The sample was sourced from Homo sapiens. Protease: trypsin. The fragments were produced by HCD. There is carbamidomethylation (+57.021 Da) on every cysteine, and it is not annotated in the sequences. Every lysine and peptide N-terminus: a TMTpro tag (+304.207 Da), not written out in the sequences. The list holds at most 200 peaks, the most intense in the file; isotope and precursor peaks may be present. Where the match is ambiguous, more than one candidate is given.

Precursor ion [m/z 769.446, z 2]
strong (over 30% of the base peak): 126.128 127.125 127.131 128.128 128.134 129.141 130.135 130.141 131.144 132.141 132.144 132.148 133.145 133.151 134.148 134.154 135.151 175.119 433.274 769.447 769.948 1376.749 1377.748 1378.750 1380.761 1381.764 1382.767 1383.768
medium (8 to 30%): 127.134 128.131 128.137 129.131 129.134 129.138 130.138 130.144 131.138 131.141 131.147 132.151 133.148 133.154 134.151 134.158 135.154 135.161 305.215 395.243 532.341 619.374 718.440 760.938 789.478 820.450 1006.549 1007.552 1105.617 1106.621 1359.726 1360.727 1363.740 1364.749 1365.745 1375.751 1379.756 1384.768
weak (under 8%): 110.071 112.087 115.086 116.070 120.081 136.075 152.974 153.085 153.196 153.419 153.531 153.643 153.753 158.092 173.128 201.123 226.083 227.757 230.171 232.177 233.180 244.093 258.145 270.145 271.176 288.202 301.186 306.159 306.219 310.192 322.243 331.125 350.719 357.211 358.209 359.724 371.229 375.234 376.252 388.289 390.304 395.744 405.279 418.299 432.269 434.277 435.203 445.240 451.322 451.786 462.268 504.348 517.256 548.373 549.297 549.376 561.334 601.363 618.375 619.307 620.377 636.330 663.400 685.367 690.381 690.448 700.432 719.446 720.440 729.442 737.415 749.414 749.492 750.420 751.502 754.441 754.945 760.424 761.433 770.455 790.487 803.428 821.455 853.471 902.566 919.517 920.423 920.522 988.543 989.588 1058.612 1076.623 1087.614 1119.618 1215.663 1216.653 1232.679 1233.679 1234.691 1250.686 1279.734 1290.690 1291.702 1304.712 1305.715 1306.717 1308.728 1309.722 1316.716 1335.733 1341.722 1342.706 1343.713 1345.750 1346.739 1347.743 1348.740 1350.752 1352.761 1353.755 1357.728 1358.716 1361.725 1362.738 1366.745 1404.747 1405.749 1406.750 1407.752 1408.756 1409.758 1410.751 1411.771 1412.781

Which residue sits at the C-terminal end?
Arginine, R.

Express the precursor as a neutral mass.
1536.877 Da, from (m/z − 1.00728) × 2.

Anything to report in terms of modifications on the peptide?
No.

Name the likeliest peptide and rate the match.
QVSVALSSSSIR - 99%

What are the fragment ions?
R-NH3 immonium = 112.09, reporter = 126.13, reporter = 127.13, reporter = 127.13, reporter = 127.13, reporter = 128.13, reporter = 128.13, reporter = 128.13, reporter = 128.14, reporter = 129.13, reporter = 129.13, reporter = 129.14, reporter = 129.14, reporter = 130.14, reporter = 130.14, reporter = 130.14, reporter = 130.14, reporter = 131.14, reporter = 131.14, reporter = 131.14, reporter = 131.15, reporter = 132.14, reporter = 132.14, reporter = 132.15, reporter = 132.15, reporter = 133.15, reporter = 133.15, reporter = 133.15, reporter = 133.15, reporter = 134.15, reporter = 134.15, reporter = 134.15, reporter = 134.16, reporter = 135.15, reporter = 135.15, reporter = 135.16, y1-NH3 = 158.09, y1 = 175.12, internal SVA = 258.15, y2-NH3 = 271.18, y2 = 288.20, intact tag = 305.22, intact tag isotope = 306.22, internal VSVA = 357.21, y3-NH3 = 358.21, internal SVAL = 371.23, y3 = 375.23, a1 = 405.28, b1 = 433.27, b1 isotope = 434.28, y4-NH3 = 445.24, y4 = 462.27, a2 = 504.35, b2 = 532.34, y5 = 549.30, b3-H2O = 601.36, y6-NH3 = 619.31, b3 = 619.37, b3 isotope = 620.38, y6 = 636.33, a4 = 690.45, b4-H2O = 700.43, b4 = 718.44, b4 isotope = 719.45, y7 = 749.41, y7 isotope = 750.42, precursor-NH3 2+ = 760.94, precursor-NH3 2+ isotope = 761.43, precursor 2+ = 769.45, precursor 2+ isotope = 769.95, precursor 2+ 2nd isotope = 770.46, b5 = 789.48, b5 isotope = 790.49, y8-NH3 = 803.43, y8 = 820.45, y8 isotope = 821.46, b6 = 902.57, y9 = 919.52, y9 isotope = 920.52, y10-H2O = 988.54, b7 = 989.59, y10 = 1006.55, y10 isotope = 1007.55, b8-H2O = 1058.61, b8 = 1076.62, y11-H2O = 1087.61, y11 = 1105.62, y11 isotope = 1106.62, b10-H2O = 1232.68, b10 = 1250.69, b11-H2O = 1345.75, b11-NH3 = 1346.74, b11-NH3 isotope = 1347.74, b11-NH3 2nd isotope = 1348.74

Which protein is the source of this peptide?
NudC domain-containing protein 3 (NUDCD3, Q8IVD9), residues 214 to 225.

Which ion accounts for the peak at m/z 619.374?
Peak m/z 619.374 -> b3: the first 3 residues (QVS), charge 1+.

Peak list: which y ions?
y1, y2, y3, y4, y5, y6, y7, y8, y9, y10 and y11.

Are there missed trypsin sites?
Zero missed sites.